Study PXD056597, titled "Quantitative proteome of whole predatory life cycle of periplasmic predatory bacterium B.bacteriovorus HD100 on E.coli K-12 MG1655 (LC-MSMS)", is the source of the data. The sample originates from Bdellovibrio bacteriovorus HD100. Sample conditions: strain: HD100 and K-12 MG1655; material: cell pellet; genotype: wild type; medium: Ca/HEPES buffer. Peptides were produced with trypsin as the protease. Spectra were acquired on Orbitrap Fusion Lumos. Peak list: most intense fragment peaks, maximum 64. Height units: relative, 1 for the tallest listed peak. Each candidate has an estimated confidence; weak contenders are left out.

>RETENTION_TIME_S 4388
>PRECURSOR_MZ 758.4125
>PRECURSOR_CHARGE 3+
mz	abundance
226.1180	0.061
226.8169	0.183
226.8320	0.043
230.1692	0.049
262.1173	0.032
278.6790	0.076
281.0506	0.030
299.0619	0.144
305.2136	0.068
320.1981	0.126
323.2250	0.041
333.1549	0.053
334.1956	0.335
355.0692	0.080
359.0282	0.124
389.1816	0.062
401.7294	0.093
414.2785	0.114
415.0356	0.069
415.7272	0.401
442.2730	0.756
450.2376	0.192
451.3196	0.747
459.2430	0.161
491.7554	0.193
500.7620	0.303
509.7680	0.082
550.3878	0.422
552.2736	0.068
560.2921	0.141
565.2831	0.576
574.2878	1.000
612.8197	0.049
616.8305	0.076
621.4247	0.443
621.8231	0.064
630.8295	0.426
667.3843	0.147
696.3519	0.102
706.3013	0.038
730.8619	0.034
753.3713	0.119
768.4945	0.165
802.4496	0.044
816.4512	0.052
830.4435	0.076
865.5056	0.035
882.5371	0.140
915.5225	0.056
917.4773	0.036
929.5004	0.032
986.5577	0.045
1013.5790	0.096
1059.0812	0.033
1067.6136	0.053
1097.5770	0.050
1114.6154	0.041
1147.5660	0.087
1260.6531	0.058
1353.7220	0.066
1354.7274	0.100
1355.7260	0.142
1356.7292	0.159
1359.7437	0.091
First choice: [TMTpro]-HPQYSTELMNFAVK[TMTpro]
Est. probability: 99%
Molecular formula: C91[13C]14H163N21[15N]4O28S | Calculated monoisotopic mass: 2272.2171 Da | Precursor error: -0.6 ppm | Backbone bonds with an ion: 12 of 13 | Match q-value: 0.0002 | Source protein: AsmA-like C-terminal domain-containing protein (Bd2199, Q6ML23) | Species: Bdellovibrio bacteriovorus | Observed mass: 2272.216 Da
Peak annotations:
451.3196 → y1
550.3878 → y2
621.4247 → y3
768.4945 → y4
882.5371 → y5
1013.5790 → y6
442.2730 → b1
667.3843 → b3
334.1956 → b3++
830.4435 → b4
415.7272 → b4++
917.4773 → b5
459.2430 → b5++
509.7680 → b6++
1147.5660 → b7
574.2878 → b7++
1260.6531 → b8
630.8295 → b8++
696.3519 → b9++
753.3713 → b10++
865.5056 → y5-NH3
450.2376 → b5-H2O++
500.7620 → b6-H2O++
565.2831 → b7-H2O++
621.8231 → b8-H2O++
414.2785 → a1
802.4496 → a4
226.1180 → internal PQ
262.1173 → internal NF
333.1549 → internal NFA
389.1816 → internal PQY
706.3013 → internal PQYSTE
305.2136 → cleaved tag